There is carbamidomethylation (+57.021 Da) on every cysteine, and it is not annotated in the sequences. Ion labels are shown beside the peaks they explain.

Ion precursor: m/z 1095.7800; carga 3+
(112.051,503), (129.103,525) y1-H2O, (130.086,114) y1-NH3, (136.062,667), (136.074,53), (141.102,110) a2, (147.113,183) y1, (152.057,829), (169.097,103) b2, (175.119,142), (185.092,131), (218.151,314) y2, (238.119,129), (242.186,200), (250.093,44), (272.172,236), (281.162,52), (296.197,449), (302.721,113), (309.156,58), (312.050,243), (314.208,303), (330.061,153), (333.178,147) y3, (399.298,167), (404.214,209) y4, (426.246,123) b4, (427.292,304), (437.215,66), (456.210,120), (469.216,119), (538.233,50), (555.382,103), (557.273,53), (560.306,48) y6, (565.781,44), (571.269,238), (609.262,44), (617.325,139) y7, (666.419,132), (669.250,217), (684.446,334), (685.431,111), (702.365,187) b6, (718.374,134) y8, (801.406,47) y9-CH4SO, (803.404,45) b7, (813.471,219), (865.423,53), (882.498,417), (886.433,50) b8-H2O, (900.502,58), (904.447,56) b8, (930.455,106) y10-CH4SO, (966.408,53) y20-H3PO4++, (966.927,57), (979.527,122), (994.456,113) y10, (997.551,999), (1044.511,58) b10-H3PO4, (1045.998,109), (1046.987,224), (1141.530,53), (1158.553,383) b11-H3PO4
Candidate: APTRFETTAS(+79.97)NPAS(+79.97)AQGDDDVEM(+15.99)TGGVADAK, 0.90 / APTRFETT(+79.97)ASNPAS(+79.97)AQGDDDVEM(+15.99)TGGVADAK, 0.10
These differ only in where the modification sits.
Modified residues: phosphorylation on S10, phosphorylation on S14 and oxidation on M23
Molecular formula: C127H203N37O59P2S
Calculated mass: 3284.3218 Da
Backbone bonds with an ion: 13 of 30
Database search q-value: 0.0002
Neutral mass: 3284.318 Da

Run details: Origin (species): Neurospora crassa. Digestion was done with trypsin. Measurements were performed with Q Exactive as the instrument.